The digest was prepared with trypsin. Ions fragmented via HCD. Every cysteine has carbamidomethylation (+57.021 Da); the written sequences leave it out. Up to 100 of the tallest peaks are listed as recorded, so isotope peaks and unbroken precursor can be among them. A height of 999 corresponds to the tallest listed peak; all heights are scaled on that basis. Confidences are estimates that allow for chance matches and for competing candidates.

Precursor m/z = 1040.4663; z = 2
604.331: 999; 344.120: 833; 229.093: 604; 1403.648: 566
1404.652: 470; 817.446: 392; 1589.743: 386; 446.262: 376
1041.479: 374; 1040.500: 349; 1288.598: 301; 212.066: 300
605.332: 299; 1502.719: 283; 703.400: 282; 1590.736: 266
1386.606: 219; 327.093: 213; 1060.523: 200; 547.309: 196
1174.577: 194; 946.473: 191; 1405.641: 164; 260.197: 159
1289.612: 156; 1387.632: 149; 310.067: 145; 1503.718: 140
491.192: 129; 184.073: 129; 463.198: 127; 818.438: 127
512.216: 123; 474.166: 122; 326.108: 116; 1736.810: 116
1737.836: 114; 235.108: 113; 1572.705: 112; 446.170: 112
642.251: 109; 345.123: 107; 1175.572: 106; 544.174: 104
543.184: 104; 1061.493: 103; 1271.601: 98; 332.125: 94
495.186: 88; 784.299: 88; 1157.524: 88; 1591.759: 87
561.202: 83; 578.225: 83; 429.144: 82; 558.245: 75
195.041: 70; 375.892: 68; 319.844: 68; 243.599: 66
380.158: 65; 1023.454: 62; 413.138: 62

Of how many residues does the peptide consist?
19 amino acid residues.

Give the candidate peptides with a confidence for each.
NNDFSVDNNNENVGTGEIK
Probability correct: 99%

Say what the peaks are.
212.066 b2-NH3, 229.093 b2, 235.108 FS internal, 260.197 y2, 326.108 b3-H2O, 327.093 b3-NH3, 344.120 b3, 345.123 b3 isotope, 446.262 y4, 474.166 b4-NH3, 491.192 b4, 547.309 y5, 561.202 b5-NH3, 578.225 b5, 604.331 y6, 605.332 y6 isotope, 703.400 y7, 817.446 y8, 946.473 y9, 1060.523 y10, 1157.524 y11-NH3, 1174.577 y11, 1175.572 y11 isotope, 1271.601 y12-NH3, 1288.598 y12, 1289.612 y12 isotope, 1386.606 y13-NH3, 1403.648 y13, 1404.652 y13 isotope, 1502.719 y14, 1503.718 y14 isotope, 1572.705 y15-NH3, 1589.743 y15, 1590.736 y15 isotope, 1736.810 y16